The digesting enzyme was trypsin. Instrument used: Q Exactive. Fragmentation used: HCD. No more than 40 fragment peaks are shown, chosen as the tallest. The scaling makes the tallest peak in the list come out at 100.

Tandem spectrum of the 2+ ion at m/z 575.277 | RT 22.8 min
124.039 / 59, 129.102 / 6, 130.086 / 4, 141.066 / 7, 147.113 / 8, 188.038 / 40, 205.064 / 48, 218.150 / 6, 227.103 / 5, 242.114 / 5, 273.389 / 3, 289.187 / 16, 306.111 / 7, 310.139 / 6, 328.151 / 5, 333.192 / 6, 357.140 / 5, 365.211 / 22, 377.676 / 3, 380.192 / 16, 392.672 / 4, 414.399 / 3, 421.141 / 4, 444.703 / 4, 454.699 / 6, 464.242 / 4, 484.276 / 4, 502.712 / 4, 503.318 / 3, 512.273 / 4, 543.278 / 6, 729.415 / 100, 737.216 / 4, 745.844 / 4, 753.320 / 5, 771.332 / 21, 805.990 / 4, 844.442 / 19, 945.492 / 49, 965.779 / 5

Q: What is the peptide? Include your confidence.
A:
#1 GM[Oxidation]TDPETIAAK (confidence 99%)

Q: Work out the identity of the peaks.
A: y1-H2O 129.102; y1-NH3 130.086; b2-CH4SO 141.066; y1 147.113; b2 205.064; y2 218.150; int(PE) 227.103; b3-CH4SO 242.114; y3 289.187; b3 306.111; int(PET-H2O) 310.139; int(PET) 328.151; b4-CH4SO 357.140; y7(2+) 365.211; b4 421.141; y9-H2O(2+) 464.242; y5 503.318; int(PETIA) 512.273; parent-CH4SO(2+) 543.278; y7 729.415; y8 844.442; y9 945.492

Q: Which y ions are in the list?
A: y1, y2, y3, y5, y7, y8 and y9.

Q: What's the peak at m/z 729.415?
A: Peak at m/z 729.415, assigned y7: the last 7 residues (PETIAAK), charge 1+.

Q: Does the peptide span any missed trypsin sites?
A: None.

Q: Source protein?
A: Small ribosomal subunit protein uS5 (rpsE, A0A2K8UDI1), residues 148 to 158.